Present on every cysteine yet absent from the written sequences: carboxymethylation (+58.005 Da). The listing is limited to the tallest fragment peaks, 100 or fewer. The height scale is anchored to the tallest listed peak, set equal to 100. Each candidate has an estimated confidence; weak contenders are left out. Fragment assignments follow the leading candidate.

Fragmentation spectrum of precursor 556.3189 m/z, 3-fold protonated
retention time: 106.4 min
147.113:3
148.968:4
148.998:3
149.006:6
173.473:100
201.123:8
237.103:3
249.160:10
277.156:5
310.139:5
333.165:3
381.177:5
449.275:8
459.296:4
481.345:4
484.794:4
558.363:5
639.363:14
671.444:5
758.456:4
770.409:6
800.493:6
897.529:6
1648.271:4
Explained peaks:
mz,ion
147.11,y1
459.30,y4
558.36,y5
671.44,y6
800.49,y7
897.53,y8
449.28,y8^2
484.79,y9^2
639.36,y12^2
277.16,b2
770.41,b7
249.16,a2
310.14,int(PPD)
381.18,int(PPDA)
Possible sequences:
  YLLPPDAPELVQAIK | very strong, 99%
Modifications: none | Formula: C79H127N17O22 | Matched intensity: 39% | Bonds covered: 9 of 14 | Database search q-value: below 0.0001 | Measured neutral mass: 1665.935 Da | Stretches of unproven order: Y1-L2, P4-D6, Q12-I14

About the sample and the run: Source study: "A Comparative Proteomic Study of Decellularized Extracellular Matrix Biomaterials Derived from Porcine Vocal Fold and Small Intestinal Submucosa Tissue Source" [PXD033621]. The sample analysed here came from Sus scrofa. Conditions of this sample: material: vocal fold; treatment: native (not decellularized). Digestion of the proteins employed trypsin. The peptides were measured on Orbitrap Fusion.